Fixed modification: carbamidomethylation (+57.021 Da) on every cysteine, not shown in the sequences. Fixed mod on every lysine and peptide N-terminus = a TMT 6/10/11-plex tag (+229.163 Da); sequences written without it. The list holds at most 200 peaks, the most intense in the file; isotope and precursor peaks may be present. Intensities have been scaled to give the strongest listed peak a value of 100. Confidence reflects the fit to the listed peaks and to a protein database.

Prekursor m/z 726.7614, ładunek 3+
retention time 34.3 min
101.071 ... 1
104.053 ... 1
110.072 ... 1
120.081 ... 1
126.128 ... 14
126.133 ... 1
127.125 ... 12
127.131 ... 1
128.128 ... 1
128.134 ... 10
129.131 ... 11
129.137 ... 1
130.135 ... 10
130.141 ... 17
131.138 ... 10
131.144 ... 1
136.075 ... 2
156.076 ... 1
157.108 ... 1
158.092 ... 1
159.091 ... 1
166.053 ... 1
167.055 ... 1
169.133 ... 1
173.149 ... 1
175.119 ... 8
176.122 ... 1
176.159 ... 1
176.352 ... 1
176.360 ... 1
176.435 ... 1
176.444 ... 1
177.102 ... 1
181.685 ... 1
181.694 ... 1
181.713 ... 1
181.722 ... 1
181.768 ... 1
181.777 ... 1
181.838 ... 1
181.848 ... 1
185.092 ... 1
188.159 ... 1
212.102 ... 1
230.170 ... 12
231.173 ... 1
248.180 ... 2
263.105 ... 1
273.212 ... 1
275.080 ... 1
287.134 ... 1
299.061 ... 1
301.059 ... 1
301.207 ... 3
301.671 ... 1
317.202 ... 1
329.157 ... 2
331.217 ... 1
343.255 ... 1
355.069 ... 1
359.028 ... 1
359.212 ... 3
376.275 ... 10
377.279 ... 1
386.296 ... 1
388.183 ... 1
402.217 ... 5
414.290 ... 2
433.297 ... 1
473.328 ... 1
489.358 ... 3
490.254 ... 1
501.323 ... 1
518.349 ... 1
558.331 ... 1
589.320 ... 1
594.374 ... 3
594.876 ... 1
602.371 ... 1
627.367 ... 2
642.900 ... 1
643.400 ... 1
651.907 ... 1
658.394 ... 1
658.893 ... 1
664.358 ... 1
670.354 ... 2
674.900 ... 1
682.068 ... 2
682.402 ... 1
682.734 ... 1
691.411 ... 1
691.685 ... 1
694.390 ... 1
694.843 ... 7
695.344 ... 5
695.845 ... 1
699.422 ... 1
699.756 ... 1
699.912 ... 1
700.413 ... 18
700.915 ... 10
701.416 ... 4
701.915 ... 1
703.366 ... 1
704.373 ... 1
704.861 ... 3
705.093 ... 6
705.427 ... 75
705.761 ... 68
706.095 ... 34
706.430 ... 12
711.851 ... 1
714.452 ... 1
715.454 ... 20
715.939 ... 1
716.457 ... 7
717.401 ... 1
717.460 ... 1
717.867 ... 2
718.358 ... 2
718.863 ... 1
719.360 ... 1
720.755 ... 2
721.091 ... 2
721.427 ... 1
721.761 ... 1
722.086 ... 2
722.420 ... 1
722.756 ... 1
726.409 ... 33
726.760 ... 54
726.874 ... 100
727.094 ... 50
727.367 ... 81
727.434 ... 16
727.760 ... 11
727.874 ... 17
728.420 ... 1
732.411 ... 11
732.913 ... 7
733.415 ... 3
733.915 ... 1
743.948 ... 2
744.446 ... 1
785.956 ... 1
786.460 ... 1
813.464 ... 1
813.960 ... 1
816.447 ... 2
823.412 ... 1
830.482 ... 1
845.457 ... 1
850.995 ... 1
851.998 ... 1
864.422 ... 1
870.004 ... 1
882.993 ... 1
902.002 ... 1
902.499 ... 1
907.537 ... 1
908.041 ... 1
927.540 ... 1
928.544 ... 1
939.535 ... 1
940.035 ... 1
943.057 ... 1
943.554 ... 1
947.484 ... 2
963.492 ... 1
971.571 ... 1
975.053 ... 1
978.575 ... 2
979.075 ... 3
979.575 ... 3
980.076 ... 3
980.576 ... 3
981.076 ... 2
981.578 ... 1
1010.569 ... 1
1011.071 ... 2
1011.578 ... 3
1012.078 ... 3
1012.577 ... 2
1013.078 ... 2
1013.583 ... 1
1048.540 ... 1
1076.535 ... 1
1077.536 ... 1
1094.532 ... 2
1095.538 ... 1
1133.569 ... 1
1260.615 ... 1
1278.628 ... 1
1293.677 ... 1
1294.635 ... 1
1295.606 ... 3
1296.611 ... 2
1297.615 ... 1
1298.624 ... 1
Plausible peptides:
#1 ALSTM[+15.9949]LEKDPEIK	almost certain
Modified residues: oxidation on M5
Chemical formula: C88[13C]12H171N18[15N]3O29S
Precursor error: +1.7 ppm
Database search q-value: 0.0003
From protein: Protein-glutamate methylesterase/protein-glutamine glutaminase (cheB, A0A6P1ZIT9)
Protein's organism: Oceanidesulfovibrio marinus
Measured neutral mass: 2177.262 Da
Order not shown by the fragments: M5-L6, P10-E11
Ion assignments: 376.275 [y1], 489.358 [y2], 715.454 [y4], 830.482 [y5], 594.374 [y6²⁺], 658.893 [y7²⁺], 882.993 [y11²⁺], 939.535 [y12²⁺], 301.207 [b1], 414.290 [b2], 501.323 [b3], 602.371 [b4], 674.900 [b8²⁺], 732.411 [b9²⁺], 845.457 [b11²⁺], 902.002 [b12²⁺], 850.995 [y11-CH4SO²⁺], 907.537 [y12-CH4SO²⁺], 273.212 [a1], 386.296 [a2], 473.328 [a3], 705.427 [precursor-CH4SO³⁺], 720.755 [precursor-H2O³⁺], 726.760 [precursor³⁺], 104.053 [imm M], 230.170 [tag ion], 126.128 [reporter ion], 126.133 [reporter ion], 127.125 [reporter ion], 127.131 [reporter ion], 128.128 [reporter ion], 128.134 [reporter ion], 129.131 [reporter ion], 129.137 [reporter ion], 130.135 [reporter ion], 130.141 [reporter ion], 131.138 [reporter ion], 131.144 [reporter ion], 231.173 [tag ion M+1], 377.279 [y1 M+1], 594.876 [y6²⁺ M+1], 705.761 [precursor-CH4SO³⁺ M+1], 706.095 [precursor-CH4SO³⁺ M+2], 706.430 [precursor-CH4SO³⁺ M+3], 716.457 [y4 M+1], 717.460 [y4 M+2], 721.091 [precursor-H2O³⁺ M+1], 721.427 [precursor-H2O³⁺ M+2], 721.761 [precursor-H2O³⁺ M+3], 727.094 [precursor³⁺ M+1], 727.434 [precursor³⁺ M+2], 732.913 [b9²⁺ M+1], 733.415 [b9²⁺ M+2], 733.915 [b9²⁺ M+3], 902.499 [b12²⁺ M+1], 908.041 [y12-CH4SO²⁺ M+1], 940.035 [y12²⁺ M+1]
Apparently also in the isolation window: EMVNLMTTER, charge 2, m/z 726.87; its peaks: 175.119 [y1], 490.254 [b2], 589.320 [b3], 703.366 [b4], 816.447 [b5], 864.422 [y7], 947.484 [b6], 963.492 [y8], 1048.540 [b7], 1094.532 [y9], 1278.628 [b9]

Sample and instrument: Source organism: Oceanidesulfovibrio marinus. Experimental condition: run type: fraction series; strain: CS1; material: cells. Digestion was done with trypsin. Fragmentation: HCD; instrument: Q Exactive Plus.